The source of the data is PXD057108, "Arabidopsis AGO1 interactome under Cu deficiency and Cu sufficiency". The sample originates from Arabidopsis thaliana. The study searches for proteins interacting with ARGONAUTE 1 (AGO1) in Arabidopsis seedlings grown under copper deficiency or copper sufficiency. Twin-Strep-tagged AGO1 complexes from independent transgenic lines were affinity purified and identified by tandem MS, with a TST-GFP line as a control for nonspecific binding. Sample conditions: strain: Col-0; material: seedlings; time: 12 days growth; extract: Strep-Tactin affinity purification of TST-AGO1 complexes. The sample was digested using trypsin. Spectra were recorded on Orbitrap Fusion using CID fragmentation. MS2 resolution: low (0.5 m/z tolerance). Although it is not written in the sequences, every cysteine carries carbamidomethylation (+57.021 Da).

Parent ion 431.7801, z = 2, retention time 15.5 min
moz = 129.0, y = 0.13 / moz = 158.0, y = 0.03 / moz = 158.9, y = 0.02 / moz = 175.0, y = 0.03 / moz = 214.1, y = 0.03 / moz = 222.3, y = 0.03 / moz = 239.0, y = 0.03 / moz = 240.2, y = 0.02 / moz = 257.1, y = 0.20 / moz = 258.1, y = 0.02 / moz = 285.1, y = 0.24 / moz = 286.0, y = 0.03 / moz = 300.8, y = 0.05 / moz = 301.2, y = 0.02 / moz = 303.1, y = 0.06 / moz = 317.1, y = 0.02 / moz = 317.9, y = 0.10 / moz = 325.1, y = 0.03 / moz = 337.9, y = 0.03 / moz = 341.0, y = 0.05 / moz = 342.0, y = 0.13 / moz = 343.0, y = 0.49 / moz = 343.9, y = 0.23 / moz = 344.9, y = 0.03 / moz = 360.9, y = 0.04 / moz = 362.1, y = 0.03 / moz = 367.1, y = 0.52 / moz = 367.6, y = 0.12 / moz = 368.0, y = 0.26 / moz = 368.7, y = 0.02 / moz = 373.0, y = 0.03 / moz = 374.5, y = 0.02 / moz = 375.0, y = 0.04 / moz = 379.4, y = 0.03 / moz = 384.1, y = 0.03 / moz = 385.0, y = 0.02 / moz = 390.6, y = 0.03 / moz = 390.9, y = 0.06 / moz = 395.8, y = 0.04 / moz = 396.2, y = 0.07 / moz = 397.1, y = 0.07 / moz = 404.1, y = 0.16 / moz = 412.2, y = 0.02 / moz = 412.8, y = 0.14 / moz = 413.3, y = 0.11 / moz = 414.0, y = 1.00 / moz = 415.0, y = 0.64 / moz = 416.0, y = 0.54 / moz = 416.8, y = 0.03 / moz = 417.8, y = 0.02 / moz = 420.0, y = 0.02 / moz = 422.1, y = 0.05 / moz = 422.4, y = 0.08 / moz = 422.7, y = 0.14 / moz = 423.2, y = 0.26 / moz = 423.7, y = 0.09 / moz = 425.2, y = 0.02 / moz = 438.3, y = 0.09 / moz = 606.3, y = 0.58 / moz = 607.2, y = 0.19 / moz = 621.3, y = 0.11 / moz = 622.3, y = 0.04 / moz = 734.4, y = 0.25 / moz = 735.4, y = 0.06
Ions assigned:
129.0 → y1-H2O
239.0 → b2-H2O
257.1 → b2
422.7 → prec-H2O 2+
425.2 → b4
438.3 → y4
606.3 → y6
607.2 → y6 iso1
734.4 → y7
735.4 → y7 iso1
Best match: KKPAPPPK
Confidence: good
Modifications: none
Chemical formula: C41H71N11O9
Calculated monoisotopic mass: 861.5436 Da
Backbone bonds with an ion: 3 of 7
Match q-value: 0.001
Measured neutral mass: 861.546 Da
Order taken from the database: P3-A4, P5-K8